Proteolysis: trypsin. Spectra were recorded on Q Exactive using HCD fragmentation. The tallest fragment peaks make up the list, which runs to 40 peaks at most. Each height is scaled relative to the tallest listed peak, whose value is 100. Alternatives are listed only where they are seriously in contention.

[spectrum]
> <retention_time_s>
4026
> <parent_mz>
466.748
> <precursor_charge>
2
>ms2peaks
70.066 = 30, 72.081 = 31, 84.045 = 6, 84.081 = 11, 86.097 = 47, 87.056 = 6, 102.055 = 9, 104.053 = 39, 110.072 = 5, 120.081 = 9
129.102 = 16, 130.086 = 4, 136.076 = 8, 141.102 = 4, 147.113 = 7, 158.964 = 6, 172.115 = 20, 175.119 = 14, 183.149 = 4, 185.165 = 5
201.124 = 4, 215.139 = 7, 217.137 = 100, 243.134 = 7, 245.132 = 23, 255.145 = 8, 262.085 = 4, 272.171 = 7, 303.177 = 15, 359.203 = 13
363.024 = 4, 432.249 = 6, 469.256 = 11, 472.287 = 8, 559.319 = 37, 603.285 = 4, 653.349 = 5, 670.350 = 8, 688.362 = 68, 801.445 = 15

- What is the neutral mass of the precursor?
  931.481 Da, obtained as 2 × (m/z − 1.00728).

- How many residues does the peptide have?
  8 residues in total.

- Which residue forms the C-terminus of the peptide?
  It is arginine (R).

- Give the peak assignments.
  175.119 y1 +R, 272.171 y2 +P, 359.203 y3 +S, 472.287 y4 +I, 559.319 y5 +S, 688.362 y6 +E, 801.445 y7 +L, 245.132 b2 +ML, 255.145 y2-NH3, 670.350 y6-H2O, 217.137 a2, 201.124 int(SI), 215.139 int(LE-CO), 243.134 int(LE), 70.066 P immonium, 84.045 E-H2O immonium, 86.097 L/I immonium, 102.055 E immonium, 104.053 M immonium

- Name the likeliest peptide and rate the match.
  {"MLESISPR": "99%"}